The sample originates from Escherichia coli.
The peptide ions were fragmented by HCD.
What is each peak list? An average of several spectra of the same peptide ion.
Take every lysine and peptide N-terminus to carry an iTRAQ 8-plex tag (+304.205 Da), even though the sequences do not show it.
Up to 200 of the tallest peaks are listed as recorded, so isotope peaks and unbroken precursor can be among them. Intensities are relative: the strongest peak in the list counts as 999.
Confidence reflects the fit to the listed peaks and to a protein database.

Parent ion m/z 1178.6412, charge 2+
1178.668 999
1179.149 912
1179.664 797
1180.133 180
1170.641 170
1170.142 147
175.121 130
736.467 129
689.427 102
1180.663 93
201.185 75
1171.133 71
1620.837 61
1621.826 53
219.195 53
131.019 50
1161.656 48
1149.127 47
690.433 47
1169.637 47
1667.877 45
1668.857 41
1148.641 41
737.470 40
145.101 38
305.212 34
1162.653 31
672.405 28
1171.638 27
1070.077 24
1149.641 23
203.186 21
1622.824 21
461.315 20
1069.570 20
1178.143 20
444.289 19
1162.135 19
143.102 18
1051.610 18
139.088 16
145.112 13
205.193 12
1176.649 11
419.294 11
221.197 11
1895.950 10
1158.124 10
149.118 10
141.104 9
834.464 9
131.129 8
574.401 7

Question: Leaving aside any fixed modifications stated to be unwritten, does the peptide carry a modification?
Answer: No reportable modification.

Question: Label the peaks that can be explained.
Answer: 175.121 y1 +R, 736.467 y3 +KE, 1051.610 y6 +LSD, 1667.877 y11, 1895.950 y13 +LD, 461.315 b1 +R, 574.401 b2 +L, 689.427 b3 +D, 1176.649 b7, 1620.837 b11, 672.405 b3-NH3, 1148.641 a7, 1169.637 precursor-H2O²⁺, 1170.142 precursor-NH3²⁺, 305.212 cleaved tag, 690.433 b3 13C, 737.470 y3 13C, 1149.641 a7 13C, 1170.641 precursor-NH3²⁺ 13C, 1171.133 precursor-NH3²⁺ 13C2, 1171.638 precursor-NH3²⁺ 13C3, 1621.826 b11 13C, 1622.824 b11 13C2, 1668.857 y11 13C

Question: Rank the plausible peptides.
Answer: RLDMLNEELSDKER, probability 99%